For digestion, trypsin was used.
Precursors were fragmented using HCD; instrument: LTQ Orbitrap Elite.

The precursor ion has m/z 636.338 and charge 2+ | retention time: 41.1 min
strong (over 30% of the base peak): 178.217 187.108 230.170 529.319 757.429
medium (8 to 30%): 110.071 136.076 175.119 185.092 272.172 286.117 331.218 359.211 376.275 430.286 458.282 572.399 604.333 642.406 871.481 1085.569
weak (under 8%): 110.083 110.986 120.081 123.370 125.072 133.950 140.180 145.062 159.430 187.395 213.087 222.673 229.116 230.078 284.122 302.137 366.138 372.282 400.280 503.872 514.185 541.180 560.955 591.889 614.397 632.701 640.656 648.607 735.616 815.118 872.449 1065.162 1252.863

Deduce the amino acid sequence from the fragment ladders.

The precursor at m/z 636.338 with charge 2+ has a neutral mass of 1270.661 Da.

From a start of one proton (1.007), the b ions read from the N-terminal end:
b1 359.211: +358.204 = E with the terminal +229.16
b2 458.282: +99.071 = V
b3 529.319: +71.037 = A
b4 642.406: +113.087 = L/I
b5 757.429: +115.023 = D
b6 871.481: +114.052 = N
b8 1085.569: +214.088 = a gap that fits D + V (order open)
Whole peptide (MH+, less water) minus the last b ion: 168.09 = a gap that fits A + P (order open)

The steps fix (tmt)-EVALDN<214.088><168.09>, where a mass stands for residues that they leave open. Any L could be I.

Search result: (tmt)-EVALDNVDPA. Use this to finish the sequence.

214.088 = VD (calculated 214.095)
168.09 = PA (calculated 168.090)
Calculated mass 1270.661 Da; observed 1270.661 Da.

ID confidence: 0.99
Peak annotations: 187.108 [y2], 529.319 [b3], 230.170 [tag ion], 757.429 [b5], 871.481 [b6], 458.282 [b2], 359.211 [b1], 1085.569 [b8], 185.092 [internal-DP-CO], 642.406 [b4], 331.218 [a1], 430.286 [a2], 302.137 [y3], 213.087 [internal-DP], 284.122 [y3-H2O], 230.078 [internal-DN]